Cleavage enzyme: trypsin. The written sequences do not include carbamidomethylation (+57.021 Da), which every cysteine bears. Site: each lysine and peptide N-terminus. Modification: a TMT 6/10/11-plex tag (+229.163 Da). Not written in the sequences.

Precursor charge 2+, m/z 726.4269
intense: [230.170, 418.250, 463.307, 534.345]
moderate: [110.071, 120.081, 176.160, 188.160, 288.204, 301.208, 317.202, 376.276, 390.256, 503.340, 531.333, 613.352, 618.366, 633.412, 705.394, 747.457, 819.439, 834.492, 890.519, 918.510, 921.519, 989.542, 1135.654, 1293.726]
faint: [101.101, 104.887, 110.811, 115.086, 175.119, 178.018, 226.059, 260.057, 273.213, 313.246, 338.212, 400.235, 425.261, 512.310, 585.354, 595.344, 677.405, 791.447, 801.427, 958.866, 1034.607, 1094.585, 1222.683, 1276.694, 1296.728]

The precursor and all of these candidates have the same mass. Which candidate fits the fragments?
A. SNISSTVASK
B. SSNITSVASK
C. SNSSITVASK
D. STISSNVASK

D
Matching b and y ions: 9 for A, 9 for B, 9 for C and 17 for D.

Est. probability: 99%
Assignments:
  376.276 y1
  463.307 y2
  534.345 y3
  633.412 y4
  747.457 y5
  834.492 y6
  921.519 y7
  1034.607 y8
  1135.654 y9
  317.202 b1
  418.250 b2
  531.333 b3
  618.366 b4
  705.394 b5
  819.439 b6
  918.510 b7
  989.542 b8
  400.235 b2-H2O
  801.427 b6-H2O
  390.256 a2
  503.340 a3
  677.405 a5
  791.447 a6
  890.519 a7
  230.170 cleaved tag